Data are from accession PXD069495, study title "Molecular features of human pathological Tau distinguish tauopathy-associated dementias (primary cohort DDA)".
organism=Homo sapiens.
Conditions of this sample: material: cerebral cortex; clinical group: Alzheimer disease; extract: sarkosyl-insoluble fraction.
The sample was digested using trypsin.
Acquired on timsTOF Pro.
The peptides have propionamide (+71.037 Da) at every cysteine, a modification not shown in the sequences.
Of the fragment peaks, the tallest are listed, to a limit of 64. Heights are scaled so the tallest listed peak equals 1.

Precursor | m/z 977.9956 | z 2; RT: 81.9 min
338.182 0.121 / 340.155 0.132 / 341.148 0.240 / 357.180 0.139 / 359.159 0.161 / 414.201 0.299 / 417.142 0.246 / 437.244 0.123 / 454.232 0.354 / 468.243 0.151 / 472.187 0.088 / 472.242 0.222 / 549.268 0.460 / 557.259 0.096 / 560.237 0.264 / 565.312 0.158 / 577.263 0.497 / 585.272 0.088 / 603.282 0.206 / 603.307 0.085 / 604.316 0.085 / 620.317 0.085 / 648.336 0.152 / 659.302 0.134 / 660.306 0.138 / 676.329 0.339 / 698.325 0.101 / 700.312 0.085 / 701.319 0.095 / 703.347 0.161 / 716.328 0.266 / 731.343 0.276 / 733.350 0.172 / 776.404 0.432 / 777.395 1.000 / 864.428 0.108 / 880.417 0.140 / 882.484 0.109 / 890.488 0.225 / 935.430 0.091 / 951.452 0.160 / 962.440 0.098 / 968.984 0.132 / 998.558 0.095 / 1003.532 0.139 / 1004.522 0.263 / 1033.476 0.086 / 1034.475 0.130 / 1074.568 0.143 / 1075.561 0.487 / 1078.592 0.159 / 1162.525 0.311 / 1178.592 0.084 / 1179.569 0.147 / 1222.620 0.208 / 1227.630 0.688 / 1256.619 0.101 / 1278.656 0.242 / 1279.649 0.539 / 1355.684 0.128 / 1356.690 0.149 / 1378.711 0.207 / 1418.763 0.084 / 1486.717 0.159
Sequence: NLEGYVGFANLPN[Deamidated]QVYR
ID confidence: 0.85
Could also be: NLEGYVGFAN[Deamidated]LPNQVYR 0.05
PTMs: deamidation on N13; Precursor mass error: +9.3 ppm; Cleavages seen: 13 of 16; From protein: Septin-7 (SEPTIN7, Q16181); Location: 26-42; Species: Homo sapiens; Precursor neutral mass: 1953.977 Da
Marked peaks, assuming the first:
338.182 0.121 = y2 / 340.155 0.132 = b3-NH3 / 341.148 0.240 = internal PN[Deamidated]Q / 357.180 0.139 = b3 / 359.159 0.161 = n/a / 414.201 0.299 = b4 / 417.142 0.246 = n/a / 437.244 0.123 = y3 / 454.232 0.354 = internal LPN[Deamidated]Q / 468.243 0.151 = n/a / 472.187 0.088 = n/a / 472.242 0.222 = n/a / 549.268 0.460 = a5 / 557.259 0.096 = n/a / 560.237 0.264 = b5-NH3 / 565.312 0.158 = y4 / 577.263 0.497 = b5 / 585.272 0.088 = n/a / 603.282 0.206 = internal PN[Deamidated]QVY / 603.307 0.085 = y10-NH3++ / 604.316 0.085 = n/a / 620.317 0.085 = n/a / 648.336 0.152 = a6 / 659.302 0.134 = b6-NH3 / 660.306 0.138 = n/a / 676.329 0.339 = b6 / 698.325 0.101 = n/a / 700.312 0.085 = n/a / 701.319 0.095 = n/a / 703.347 0.161 = n/a / 716.328 0.266 = b7-NH3 / 731.343 0.276 = n/a / 733.350 0.172 = b7 / 776.404 0.432 = n/a / 777.395 1.000 = y6 / 864.428 0.108 = y15++ / 880.417 0.140 = b8 / 882.484 0.109 = n/a / 890.488 0.225 = y7 / 935.430 0.091 = n/a / 951.452 0.160 = b9 / 962.440 0.098 = n/a / 968.984 0.132 = precursor-H2O++ / 998.558 0.095 = n/a / 1003.532 0.139 = n/a / 1004.522 0.263 = y8 / 1033.476 0.086 = n/a / 1034.475 0.130 = n/a / 1074.568 0.143 = n/a / 1075.561 0.487 = y9 / 1078.592 0.159 = n/a / 1162.525 0.311 = n/a / 1178.592 0.084 = b11 / 1179.569 0.147 = n/a / 1222.620 0.208 = y10 / 1227.630 0.688 = n/a / 1256.619 0.101 = n/a / 1278.656 0.242 = n/a / 1279.649 0.539 = y11 / 1355.684 0.128 = n/a / 1356.690 0.149 = n/a / 1378.711 0.207 = y12 / 1418.763 0.084 = n/a / 1486.717 0.159 = n/a